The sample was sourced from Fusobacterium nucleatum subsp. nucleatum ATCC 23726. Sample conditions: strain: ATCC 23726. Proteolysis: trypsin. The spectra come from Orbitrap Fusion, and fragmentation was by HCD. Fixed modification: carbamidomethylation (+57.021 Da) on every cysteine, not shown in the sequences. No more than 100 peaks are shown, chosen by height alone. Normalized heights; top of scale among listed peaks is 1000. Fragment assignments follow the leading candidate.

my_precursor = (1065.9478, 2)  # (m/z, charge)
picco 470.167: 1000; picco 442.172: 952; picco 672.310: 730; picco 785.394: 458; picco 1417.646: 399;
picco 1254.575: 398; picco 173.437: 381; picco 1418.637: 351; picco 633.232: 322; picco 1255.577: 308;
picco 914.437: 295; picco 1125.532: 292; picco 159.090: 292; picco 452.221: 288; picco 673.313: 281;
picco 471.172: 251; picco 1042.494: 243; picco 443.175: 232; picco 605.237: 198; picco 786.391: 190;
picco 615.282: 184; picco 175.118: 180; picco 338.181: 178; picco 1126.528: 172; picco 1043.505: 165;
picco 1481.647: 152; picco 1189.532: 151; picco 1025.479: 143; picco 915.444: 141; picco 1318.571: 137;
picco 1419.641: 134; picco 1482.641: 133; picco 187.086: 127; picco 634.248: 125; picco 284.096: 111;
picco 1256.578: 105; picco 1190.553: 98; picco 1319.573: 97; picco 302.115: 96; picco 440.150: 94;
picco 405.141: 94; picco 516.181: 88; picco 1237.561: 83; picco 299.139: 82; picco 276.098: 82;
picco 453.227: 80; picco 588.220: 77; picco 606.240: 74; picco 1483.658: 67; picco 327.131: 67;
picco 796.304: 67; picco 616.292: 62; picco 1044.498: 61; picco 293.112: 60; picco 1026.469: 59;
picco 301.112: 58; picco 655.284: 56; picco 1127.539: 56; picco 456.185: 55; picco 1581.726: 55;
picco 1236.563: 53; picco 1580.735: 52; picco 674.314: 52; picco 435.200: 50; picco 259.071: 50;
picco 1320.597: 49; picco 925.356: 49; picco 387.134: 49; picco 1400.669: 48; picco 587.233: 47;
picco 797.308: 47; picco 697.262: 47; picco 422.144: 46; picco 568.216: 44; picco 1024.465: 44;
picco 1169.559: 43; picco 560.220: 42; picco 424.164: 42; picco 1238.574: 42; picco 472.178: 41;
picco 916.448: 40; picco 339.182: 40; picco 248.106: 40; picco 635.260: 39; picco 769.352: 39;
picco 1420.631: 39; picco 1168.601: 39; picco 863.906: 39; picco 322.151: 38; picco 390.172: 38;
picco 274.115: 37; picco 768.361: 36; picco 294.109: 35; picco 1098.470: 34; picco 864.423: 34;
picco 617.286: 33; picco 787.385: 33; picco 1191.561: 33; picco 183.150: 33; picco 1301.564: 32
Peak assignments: 175.12 [y1 +R], 338.18 [y2 +Y], 452.22 [y3 +N], 615.28 [y4 +Y], 672.31 [y5 +G], 785.39 [y6 +L], 914.44 [y7 +E], 1042.49 [y8 +Q], 1189.53 [y9 +M(ox)], 1318.57 [y10 +E], 1481.65 [y11 +Y], 301.11 [b3 +QGD], 435.20 [y3-NH3], 655.28 [y5-NH3], 768.36 [y6-NH3], 1025.48 [y8-NH3], 1125.53 [y9-CH4SO], 1254.58 [y10-CH4SO], 1417.65 [y11-CH4SO], 470.17 [b4-NH3], 633.23 [b5-NH3], 796.30 [b6-NH3], 248.11 [int. M(ox)Q-CO], 276.10 [int. M(ox)Q], 293.11 [int. YE], 299.14 [int. YY-CO], 302.12 [int. DW], 327.13 [int. YY], 387.13 [int. EM(ox)Q-H2O], 405.14 [int. EM(ox)Q], 440.15 [int. YEM(ox)], 159.09 [imm W], 339.18 [y2 M+1], 453.23 [y3 M+1], 471.17 [b4-NH3 M+1], 472.18 [b4-NH3 M+2], 673.31 [y5 M+1], 674.31 [y5 M+2], 786.39 [y6 M+1], 797.31 [b6-NH3 M+1], 915.44 [y7 M+1], 916.45 [y7 M+2], 1043.51 [y8 M+1], 1126.53 [y9-CH4SO M+1], 1127.54 [y9-CH4SO M+2], 1255.58 [y10-CH4SO M+1], 1256.58 [y10-CH4SO M+2], 1319.57 [y10 M+1], 1418.64 [y11-CH4SO M+1], 1419.64 [y11-CH4SO M+2], 1482.64 [y11 M+1]
Likeliest peptide: QGDWYYEM(ox)QELGYNYR (confident, 99%)
Mods: oxidation on M8; Elemental formula: C96H127N23O31S; Monoisotopic mass: 2129.8789 Da; Precursor mass error: +1.0 ppm; From protein: UDP-4-keto-6-deoxy-N-acetylglucosamine 4-aminotransferase (pseC, D5RFF7); Precursor neutral mass: 2129.881 Da; Stretches of unproven order: Q1-D3, W4-Y5